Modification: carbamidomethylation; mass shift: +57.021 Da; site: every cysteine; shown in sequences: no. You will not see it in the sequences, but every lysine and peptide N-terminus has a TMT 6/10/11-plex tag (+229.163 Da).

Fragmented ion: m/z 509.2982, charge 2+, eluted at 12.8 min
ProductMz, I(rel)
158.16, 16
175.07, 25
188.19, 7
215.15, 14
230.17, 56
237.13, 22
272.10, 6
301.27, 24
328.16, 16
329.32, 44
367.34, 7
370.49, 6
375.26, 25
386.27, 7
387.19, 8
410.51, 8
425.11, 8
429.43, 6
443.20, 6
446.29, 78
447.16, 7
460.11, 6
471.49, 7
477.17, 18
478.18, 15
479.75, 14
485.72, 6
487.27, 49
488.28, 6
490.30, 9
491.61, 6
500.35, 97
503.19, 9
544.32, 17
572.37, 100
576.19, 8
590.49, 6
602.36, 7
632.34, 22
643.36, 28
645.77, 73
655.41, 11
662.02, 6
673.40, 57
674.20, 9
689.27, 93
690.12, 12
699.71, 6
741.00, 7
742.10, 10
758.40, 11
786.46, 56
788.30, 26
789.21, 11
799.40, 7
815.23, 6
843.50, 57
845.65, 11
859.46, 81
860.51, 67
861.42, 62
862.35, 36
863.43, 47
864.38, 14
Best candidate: VGGETLGR
Reliability: 0.99
Modifications: only the fixed ones
Elemental formula: C40[13C]4H77N12[15N]O14
Theoretical neutral mass: 1016.5817 Da
Backbone bonds with an ion: 7 of 7
Order taken from the database: none
Peak annotations: 158.16 y1-NH3; 175.07 y1; 215.15 y2-NH3; 301.27 a1; 328.16 y3-NH3; 329.32 b1; 386.27 b2; 443.20 b3; 446.29 y4; 447.16 y4 13C; 500.35 prec-H2O^2; 544.32 a4; 572.37 b4; 632.34 y6; 655.41 b5-H2O; 673.40 b5; 674.20 b5 13C; 689.27 y7; 690.12 y7 13C; 786.46 b6; 843.50 b7

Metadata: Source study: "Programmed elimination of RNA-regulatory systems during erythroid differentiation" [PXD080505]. The study covers Homo sapiens and Mus musculus. The study asks how the CTLH (GID) ubiquitin ligase complex, directed by YPEL5, eliminates RNA-regulatory proteins during late erythropoiesis. These runs are the 12 basic reversed-phase fractions of one TMT-multiplexed proteomics experiment on sorted blood reticulocytes, apparently comparing mice deficient in UBE2H or MAEA (CTLH pathway components) with controls. Experimental condition: material: sorted blood reticulocytes; method: TMT multiplexed, SPS-MS3 with FAIMS; fraction: BPRP fraction 11. The protease here was trypsin. Fragmented by CID. MS2 resolution: low (0.5 m/z tolerance).